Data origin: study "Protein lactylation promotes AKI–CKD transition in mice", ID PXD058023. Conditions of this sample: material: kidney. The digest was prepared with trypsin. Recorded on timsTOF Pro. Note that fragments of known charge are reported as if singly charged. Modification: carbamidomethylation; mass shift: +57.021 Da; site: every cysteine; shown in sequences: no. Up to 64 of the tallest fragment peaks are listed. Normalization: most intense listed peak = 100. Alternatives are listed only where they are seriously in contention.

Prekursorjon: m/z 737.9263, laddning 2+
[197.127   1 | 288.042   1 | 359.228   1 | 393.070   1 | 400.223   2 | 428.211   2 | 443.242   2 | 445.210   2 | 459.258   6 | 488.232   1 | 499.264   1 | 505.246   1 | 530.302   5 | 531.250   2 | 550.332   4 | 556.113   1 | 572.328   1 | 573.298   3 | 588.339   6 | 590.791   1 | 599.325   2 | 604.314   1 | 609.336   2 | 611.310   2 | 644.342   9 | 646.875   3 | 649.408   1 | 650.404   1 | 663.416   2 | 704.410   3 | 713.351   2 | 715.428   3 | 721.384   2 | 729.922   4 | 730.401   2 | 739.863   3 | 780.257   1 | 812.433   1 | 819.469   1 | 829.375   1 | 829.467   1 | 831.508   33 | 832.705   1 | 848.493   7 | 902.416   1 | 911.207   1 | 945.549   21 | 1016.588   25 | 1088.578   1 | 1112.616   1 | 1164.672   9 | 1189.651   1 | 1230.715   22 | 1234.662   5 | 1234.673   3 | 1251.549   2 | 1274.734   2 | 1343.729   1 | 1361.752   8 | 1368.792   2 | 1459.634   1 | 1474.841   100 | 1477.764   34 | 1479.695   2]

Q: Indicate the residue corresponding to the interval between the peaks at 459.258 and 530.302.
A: The separation is 71.044, consistent with alanine (A) at residue mass 71.037.

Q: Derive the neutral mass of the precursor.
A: It comes to 1473.838 Da, via (m/z − 1.00728) × 2.

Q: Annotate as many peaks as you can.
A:
550.332 → y(4)
663.416 → y(5) +L
831.508 → y(7) +PA
945.549 → y(8) +N
1016.588 → y(9) +A
1230.715 → y(10) +K[hydroxyisobutyryl]
1361.752 → y(11) +M
459.258 → b(3) +IMK[hydroxyisobutyryl]
530.302 → b(4) +A
644.342 → b(5) +N
812.433 → b(7) +PA
1088.578 → b(9) +LY
1474.841 → prec

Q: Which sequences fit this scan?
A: IMK[hydroxyisobutyryl]ANPALYVLR, probable, 90%

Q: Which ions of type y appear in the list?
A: y4, y5, y7, y8, y9, y10 and y11.

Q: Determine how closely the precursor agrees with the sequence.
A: The m/z should be 737.9262 in theory, so the error is +0.2 ppm.

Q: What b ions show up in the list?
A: b3, b4, b5, b7 and b9.